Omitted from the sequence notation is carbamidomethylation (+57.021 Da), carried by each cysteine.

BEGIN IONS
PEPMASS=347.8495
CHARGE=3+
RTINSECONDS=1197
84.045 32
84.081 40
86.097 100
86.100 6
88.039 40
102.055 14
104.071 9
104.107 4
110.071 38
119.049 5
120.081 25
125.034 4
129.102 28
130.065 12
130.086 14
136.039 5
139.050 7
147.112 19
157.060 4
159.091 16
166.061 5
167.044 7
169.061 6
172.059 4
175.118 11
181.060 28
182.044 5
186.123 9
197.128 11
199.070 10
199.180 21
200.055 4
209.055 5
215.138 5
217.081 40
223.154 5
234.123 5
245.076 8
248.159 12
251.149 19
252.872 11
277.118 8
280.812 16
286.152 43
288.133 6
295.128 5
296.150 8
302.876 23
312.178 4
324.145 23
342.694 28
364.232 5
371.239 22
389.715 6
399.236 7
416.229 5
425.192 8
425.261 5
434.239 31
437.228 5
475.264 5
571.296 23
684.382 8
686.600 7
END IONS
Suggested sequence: DELLHWTK
Chance of being right: 99%
Monoisotopic mass: 1040.5291 Da
Matched intensity: 65%
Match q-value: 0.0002
From protein: Titin (Ttn, A2ASS6)
Position in protein: 2042-2049
Protein's organism: Mus musculus
Labelled peaks:
147.112  y1
248.159  y2
434.239  y3
571.296  y4
286.152  y4^2
684.382  y5
342.694  y5^2
399.236  y6^2
245.076  b2
129.102  y1-H2O
130.086  y1-NH3
416.229  y3-H2O
88.039  a1
217.081  a2
223.154  LH-CO internal
251.149  LH internal
288.133  WT internal
296.150  HW-CO internal
324.145  HW internal
364.232  LLH internal
425.192  HWT internal
437.228  LHW internal
84.045  imm E-H2O
84.081  imm K-NH3
86.097  imm L/I
102.055  imm E
110.071  imm H
159.091  imm W

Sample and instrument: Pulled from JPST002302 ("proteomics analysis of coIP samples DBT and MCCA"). Organism(s): Mus musculus. Conditions of this sample: genotype: wild type; treatment: anti-MCCA antibody pull-down. The enzyme used for digestion was trypsin. For these measurements the instrument was Q Exactive and fragmentation was done by HCD.